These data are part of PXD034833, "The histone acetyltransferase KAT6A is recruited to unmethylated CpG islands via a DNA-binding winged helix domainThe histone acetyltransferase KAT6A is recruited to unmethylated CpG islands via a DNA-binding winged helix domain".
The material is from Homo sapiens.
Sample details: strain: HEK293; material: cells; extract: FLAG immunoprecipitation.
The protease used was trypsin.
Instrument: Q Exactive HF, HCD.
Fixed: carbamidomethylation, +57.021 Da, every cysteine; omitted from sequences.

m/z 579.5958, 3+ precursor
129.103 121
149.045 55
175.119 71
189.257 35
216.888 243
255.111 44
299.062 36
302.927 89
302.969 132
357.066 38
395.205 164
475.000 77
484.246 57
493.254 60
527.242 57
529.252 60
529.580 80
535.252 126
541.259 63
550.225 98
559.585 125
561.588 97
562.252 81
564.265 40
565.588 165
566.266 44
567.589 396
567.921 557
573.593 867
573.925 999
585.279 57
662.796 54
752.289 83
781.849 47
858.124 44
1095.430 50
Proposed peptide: DRYDSDRYRDGYR, 90%
Modifications: none | Chemical formula: C72H105N25O26 | Error: -0.4 ppm | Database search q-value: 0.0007 | Protein: Eukaryotic translation initiation factor 4B (EIF4B, P23588) | Position in protein: 226-238 | Precursor neutral mass: 1735.766 Da | Residues whose order the peaks leave open: R2-D4, S5-D6, R7-D10, G11-Y12
Assigned peaks: precursor-17^3 573.925; precursor-18^3 573.593; y3 395.205; b4 550.225; b6 752.289; y1 175.119; y12^3 541.259; y7^2 493.254; y9-18^2 585.279; y7-18^2 484.246; b10-18^2 662.796; b12^2 781.849; b2-17 255.111